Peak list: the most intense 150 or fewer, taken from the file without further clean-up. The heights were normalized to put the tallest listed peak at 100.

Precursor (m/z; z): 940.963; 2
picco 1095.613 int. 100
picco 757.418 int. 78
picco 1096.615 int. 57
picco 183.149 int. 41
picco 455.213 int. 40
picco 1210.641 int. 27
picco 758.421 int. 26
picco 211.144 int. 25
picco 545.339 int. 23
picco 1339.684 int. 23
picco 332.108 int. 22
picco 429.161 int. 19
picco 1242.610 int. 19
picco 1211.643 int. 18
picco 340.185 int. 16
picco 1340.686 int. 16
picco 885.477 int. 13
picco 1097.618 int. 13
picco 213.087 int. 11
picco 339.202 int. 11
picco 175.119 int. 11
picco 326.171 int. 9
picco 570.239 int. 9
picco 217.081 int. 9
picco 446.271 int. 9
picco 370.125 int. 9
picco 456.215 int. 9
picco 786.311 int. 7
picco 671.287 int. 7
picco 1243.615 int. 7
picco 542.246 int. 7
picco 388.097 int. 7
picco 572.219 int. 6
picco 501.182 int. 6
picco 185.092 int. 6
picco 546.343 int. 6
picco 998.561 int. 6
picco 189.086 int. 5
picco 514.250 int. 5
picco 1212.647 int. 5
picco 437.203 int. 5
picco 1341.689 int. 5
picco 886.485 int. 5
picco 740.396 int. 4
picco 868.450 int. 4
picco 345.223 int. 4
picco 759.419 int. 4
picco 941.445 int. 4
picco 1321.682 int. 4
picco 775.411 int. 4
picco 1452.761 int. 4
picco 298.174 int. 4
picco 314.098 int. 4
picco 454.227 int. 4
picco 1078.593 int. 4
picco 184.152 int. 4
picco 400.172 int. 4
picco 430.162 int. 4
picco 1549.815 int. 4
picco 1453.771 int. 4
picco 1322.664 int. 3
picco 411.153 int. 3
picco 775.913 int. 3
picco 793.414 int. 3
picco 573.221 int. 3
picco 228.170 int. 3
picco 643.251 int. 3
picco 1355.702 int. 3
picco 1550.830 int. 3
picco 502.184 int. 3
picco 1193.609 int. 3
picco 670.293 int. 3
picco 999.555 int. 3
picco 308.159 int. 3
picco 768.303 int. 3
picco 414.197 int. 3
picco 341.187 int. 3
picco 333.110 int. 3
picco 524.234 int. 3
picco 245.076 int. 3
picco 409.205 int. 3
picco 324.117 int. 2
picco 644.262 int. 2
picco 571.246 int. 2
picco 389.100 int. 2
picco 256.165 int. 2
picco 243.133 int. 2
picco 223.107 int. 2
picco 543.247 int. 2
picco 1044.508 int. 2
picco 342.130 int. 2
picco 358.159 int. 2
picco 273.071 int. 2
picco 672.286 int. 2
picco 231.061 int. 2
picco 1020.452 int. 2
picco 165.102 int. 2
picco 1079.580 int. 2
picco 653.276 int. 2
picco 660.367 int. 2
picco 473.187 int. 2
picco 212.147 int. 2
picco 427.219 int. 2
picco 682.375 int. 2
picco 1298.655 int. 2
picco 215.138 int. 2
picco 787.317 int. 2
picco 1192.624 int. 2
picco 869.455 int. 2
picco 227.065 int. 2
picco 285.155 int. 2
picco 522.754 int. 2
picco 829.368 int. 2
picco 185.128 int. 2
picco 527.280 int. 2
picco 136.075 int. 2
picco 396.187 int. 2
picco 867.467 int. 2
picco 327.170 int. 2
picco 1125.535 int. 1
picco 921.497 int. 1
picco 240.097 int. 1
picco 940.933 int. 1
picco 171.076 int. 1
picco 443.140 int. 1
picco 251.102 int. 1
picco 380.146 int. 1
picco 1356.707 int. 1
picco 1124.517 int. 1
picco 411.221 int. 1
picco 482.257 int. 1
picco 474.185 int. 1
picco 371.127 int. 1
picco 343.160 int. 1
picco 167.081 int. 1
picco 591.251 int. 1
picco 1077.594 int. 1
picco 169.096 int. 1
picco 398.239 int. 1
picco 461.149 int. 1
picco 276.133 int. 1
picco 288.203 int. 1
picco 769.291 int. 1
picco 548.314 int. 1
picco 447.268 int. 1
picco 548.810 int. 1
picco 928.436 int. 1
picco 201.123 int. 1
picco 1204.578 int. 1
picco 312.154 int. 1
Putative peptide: SEDPIEDPLQPDVTGIR
Confidence in the match: confident
Mods: none; Theoretical neutral mass: 1879.9163 Da; Intensity explained: 82%; Source protein: Coagulation factor V (F5, P12259); Residues: 832-848; Species: Homo sapiens
Fragment annotation: [(175.12, "y1"), (183.15, "int. PI-CO"), (184.15, "int. PI-CO 13C"), (185.09, "int. DP-CO"), (189.09, "a2"), (201.12, "int. VT"), (211.14, "int. PI"), (212.15, "int. PI 13C"), (213.09, "int. DP"), (215.14, "int. IE-CO"), (217.08, "b2"), (227.07, "int. ED-H2O"), (243.13, "int. IE"), (245.08, "int. ED"), (288.20, "y2"), (312.15, "int. PDV"), (314.10, "b3-H2O"), (324.12, "int. EDP-H2O"), (326.17, "int. DPI"), (332.11, "b3"), (333.11, "b3 13C"), (339.20, "int. PLQ"), (340.19, "int. PIE"), (341.19, "int. PIE 13C"), (342.13, "int. EDP"), (345.22, "y3"), (358.16, "int. IED"), (411.15, "b4-H2O"), (429.16, "b4"), (430.16, "b4 13C"), (446.27, "y4"), (454.23, "int. DPLQ"), (455.21, "int. EDPI"), (456.22, "int. EDPI 13C"), (514.25, "a5"), (524.23, "b5-H2O"), (542.25, "b5"), (543.25, "b5 13C"), (545.34, "y5"), (546.34, "y5 13C"), (548.31, "y10++"), (653.28, "b6-H2O"), (660.37, "y6"), (671.29, "b6"), (672.29, "b6 13C"), (740.40, "y7-NH3"), (757.42, "y7"), (758.42, "y7 13C"), (759.42, "y7 13C2"), (768.30, "b7-H2O"), (775.41, "y14++"), (775.91, "y14++ 13C"), (786.31, "b7"), (787.32, "b7 13C"), (867.47, "y8-H2O"), (868.45, "y8-NH3"), (869.46, "y8-NH3 13C"), (885.48, "y8"), (886.49, "y8 13C"), (998.56, "y9"), (1077.59, "y10-H2O"), (1078.59, "y10-NH3"), (1095.61, "y10"), (1096.62, "y10 13C"), (1097.62, "y10 13C2"), (1124.52, "b10"), (1192.62, "y11-H2O"), (1193.61, "y11-NH3"), (1210.64, "y11"), (1211.64, "y11 13C"), (1212.65, "y11 13C2"), (1321.68, "y12-H2O"), (1322.66, "y12-NH3"), (1339.68, "y12"), (1340.69, "y12 13C"), (1341.69, "y12 13C2"), (1452.76, "y13"), (1453.77, "y13 13C"), (1549.82, "y14"), (1550.83, "y14 13C")]

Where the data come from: Sample from Homo sapiens. Conditions of this sample: clinical group: rheumatoid arthritis; material: CD14+ monocytes; treatment: tocilizumab; time: 4 months; method: LC-MS/MS Q Exactive. Fragmentation was carried out by HCD.